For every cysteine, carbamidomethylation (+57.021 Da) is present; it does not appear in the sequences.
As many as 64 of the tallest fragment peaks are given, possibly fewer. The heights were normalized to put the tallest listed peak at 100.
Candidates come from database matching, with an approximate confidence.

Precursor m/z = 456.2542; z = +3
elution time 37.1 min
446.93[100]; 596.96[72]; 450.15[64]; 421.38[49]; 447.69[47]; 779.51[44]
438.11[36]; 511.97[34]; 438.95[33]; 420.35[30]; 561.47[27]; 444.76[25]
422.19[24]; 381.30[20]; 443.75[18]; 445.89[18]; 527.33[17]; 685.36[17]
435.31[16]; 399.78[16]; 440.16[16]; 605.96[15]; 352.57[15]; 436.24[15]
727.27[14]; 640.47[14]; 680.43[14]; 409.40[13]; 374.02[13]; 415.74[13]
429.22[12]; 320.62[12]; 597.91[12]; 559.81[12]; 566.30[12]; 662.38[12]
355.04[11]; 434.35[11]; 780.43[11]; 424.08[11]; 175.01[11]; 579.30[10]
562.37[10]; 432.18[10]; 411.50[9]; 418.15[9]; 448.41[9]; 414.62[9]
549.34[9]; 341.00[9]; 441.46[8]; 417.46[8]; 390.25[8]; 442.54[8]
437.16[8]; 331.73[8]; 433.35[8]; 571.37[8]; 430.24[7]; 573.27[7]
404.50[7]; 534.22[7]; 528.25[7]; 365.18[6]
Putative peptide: SSAVFIPHGPGAVK - 99%
Mods: none
Formula: C63H99N17O17
Monoisotopic mass: 1365.7405 Da
Mass error: +0.2 ppm
Matched intensity: 19%
Neutral mass: 1365.741 Da
Peaks accounted for: 596.96 y12++, 438.11 y9++, 511.97 y10++, 420.35 b8++, 561.47 b12++ or y11++, 640.47 y13++, 175.01 b2

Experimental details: The sample was digested using trypsin. Which fragmentation method? CID. MS2 resolution: low (0.5 m/z tolerance).